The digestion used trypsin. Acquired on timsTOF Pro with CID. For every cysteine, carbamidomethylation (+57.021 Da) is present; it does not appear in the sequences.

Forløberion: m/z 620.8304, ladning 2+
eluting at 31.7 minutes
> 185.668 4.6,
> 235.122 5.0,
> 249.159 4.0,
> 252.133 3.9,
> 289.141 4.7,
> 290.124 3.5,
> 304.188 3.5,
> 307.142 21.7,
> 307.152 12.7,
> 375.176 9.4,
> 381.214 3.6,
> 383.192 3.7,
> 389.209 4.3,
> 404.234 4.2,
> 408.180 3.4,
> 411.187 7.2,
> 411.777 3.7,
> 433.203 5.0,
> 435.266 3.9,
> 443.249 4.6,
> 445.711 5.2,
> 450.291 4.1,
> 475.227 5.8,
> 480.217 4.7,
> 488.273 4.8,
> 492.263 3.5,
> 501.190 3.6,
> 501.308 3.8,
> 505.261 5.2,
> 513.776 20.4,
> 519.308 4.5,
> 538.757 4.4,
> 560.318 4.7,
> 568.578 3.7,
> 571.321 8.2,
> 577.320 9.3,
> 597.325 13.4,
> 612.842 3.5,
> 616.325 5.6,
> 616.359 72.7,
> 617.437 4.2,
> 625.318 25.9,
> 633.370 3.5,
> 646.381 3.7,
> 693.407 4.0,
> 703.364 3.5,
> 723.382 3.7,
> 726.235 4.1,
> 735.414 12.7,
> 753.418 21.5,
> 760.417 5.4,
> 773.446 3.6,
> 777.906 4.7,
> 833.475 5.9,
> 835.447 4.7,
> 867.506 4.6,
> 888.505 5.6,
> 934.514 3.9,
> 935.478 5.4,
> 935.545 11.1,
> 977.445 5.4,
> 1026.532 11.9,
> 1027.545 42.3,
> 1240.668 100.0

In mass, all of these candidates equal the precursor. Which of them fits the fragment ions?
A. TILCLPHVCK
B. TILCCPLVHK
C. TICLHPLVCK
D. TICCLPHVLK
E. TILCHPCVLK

C, sequence TICLHPLVCK.

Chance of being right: 99%
What each peak is: 307.14 (y2 +CK) | 519.31 (y4 +LV) | 616.36 (y5 +P) | 753.42 (y6 +H) | 1026.53 (y8 +CL) | 513.78 (y8^2+) | 375.18 (b3 +TIC) | 625.32 (b5 +LH) | 835.45 (b7 +PL) | 934.51 (b8 +V) | 290.12 (y2-17) | 505.26 (y8-17^2+) | 597.33 (a5) | 1240.67 (p) | 411.19 (CLH internal)